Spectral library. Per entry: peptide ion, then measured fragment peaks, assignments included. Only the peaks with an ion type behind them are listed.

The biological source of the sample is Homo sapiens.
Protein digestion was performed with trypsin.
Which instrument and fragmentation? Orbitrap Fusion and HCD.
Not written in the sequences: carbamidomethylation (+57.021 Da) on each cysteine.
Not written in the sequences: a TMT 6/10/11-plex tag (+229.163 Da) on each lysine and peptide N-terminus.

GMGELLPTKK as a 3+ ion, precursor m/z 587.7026
{230.17, 100} "whole tag"
{287.19, 7} "b1"
{376.27, 43} "y1"
{390.24, 4} "a2"
{418.23, 5} "b2"
{466.32, 17} "y4^2+"
{475.26, 3} "b3"
{522.86, 3} "y5^2+"
{576.30, 9} "a4"
{579.40, 3} "y6^2+"
{604.29, 21} "b4"
{689.38, 12} "a5"
{717.38, 18} "b5"
{830.46, 19} "b6"
{931.63, 19} "y4"
{1044.72, 3} "y5"
Confidence: firm